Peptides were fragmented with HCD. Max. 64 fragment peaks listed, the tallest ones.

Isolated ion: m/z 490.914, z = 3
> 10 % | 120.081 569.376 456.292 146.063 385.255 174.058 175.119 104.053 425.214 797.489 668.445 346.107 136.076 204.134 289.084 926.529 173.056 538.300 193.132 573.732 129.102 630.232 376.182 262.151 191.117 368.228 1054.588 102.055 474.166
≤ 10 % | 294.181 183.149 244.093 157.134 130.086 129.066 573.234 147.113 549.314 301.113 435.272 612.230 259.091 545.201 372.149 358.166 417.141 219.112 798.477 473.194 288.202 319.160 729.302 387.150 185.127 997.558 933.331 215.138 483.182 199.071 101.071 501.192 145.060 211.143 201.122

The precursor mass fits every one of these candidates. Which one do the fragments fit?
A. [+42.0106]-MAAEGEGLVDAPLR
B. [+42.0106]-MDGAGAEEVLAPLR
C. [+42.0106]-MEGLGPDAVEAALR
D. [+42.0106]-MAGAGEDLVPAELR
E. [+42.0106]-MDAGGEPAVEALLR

Best fit: B
How many b and y ions match? 6 for A, 17 for B, 3 for C, 4 for D and 8 for E.

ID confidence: 0.99
Peak labels: y5 = 569.376; y4 = 456.292; a1 = 146.063; y3 = 385.255; b1 = 174.058; y1 = 175.119; immonium M = 104.053; y7 = 797.489; y6 = 668.445; b3 = 346.107; b2 = 289.084; y8 = 926.529; int(DG) = 173.056; y3++ = 193.132; y3-NH3 = 368.228; y10 = 1054.588; immonium E = 102.055; b5 = 474.166; int(PL-CO) = 183.149; int(DGA) = 244.093; int(LA-CO) = 157.134; int(GA) = 129.066; int(DGAG) = 301.113; int(EE) = 259.091; b6 = 545.201; b4 = 417.141; y2 = 288.202; int(GAEE) = 387.150; int(LA) = 185.127; y9 = 997.558; int(GA-CO) = 101.071; int(DG-CO) = 145.060; int(PL) = 211.143